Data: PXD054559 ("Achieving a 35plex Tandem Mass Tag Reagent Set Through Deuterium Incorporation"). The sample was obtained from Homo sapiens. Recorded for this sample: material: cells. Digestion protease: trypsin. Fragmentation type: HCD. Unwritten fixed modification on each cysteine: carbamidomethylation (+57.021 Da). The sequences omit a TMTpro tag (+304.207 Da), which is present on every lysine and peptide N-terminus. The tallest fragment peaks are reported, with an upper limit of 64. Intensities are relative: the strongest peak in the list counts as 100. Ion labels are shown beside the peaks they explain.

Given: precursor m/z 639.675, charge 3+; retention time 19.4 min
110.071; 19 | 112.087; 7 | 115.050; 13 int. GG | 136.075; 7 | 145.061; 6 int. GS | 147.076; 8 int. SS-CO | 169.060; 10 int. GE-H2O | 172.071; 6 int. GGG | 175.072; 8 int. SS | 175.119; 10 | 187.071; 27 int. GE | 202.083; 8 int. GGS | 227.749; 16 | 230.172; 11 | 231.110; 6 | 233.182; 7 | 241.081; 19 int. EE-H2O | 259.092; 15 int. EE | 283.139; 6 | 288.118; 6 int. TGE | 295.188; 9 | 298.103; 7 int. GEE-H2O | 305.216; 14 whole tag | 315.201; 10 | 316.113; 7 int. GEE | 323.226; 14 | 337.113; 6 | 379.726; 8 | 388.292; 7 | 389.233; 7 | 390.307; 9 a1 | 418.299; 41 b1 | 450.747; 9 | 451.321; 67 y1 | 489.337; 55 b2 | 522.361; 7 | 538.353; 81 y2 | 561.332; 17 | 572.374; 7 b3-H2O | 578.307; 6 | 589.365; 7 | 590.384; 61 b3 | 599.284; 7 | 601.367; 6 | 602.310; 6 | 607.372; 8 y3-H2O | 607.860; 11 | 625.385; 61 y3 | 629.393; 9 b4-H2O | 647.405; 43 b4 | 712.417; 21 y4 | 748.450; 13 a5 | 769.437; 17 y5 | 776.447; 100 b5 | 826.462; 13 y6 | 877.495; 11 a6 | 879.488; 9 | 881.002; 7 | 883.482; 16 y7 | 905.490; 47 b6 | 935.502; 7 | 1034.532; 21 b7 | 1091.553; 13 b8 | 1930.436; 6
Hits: {"LATGEEEGGGSSSK": "99%"}
PTMs: only the fixed ones; Molecular formula: C67[13C]14H135N17[15N]4O31; Calculated monoisotopic mass: 1915.9984 Da; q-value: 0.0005; From protein: Tyrosine-protein kinase ABL1 (ABL1, P00519)